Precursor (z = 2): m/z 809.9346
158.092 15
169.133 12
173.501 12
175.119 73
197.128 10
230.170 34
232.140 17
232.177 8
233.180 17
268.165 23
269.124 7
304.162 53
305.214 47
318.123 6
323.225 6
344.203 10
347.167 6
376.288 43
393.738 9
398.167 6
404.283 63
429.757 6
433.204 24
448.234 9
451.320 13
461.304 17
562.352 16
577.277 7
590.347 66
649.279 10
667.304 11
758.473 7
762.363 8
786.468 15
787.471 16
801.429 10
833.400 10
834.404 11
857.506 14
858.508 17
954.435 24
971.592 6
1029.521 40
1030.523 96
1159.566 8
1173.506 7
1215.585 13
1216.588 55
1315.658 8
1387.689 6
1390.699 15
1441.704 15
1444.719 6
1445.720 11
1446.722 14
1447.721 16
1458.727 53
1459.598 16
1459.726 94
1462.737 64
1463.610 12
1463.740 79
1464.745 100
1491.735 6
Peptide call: [+304.2071]-VGEPVALSEEER (confident, 99%)
Modified residues: a TMTpro tag on the N-terminus
Elemental formula: C63[13C]7H116N16[15N]2O25
Matched intensity: 37%
Bond coverage: 9 of 11
Observed mass: 1617.855 Da
Residues the ladder does not order: P4-V5, S8-E9
Assigned peaks: 175.12 y1+, 304.16 y2+, 433.20 y3+, 649.28 y5+, 762.36 y6+, 833.40 y7+, 1029.52 y9+, 1215.59 y11+, 404.28 b1+, 461.30 b2+, 590.35 b3+, 786.47 b5+, 857.51 b6+, 158.09 y1-NH3+, 376.29 a1+, 562.35 a3+, 758.47 a5+, 268.17 internal PVA, 305.21 tag ion
Apparently also in the isolation window: [+304.2071]-C[+57.0215]SDFTEEIC[+57.0215]R, 2+, precursor 810.87. Ions: 448.23 y3+, 577.28 y4+, 667.30 b3+, 954.44 y7+, 1173.51 b7+

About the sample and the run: Species of origin: Rattus norvegicus. Recorded for this sample: material: whole brain. The proteins underwent trypsin digestion. MS2 spectra: HCD, acquired on Orbitrap Fusion.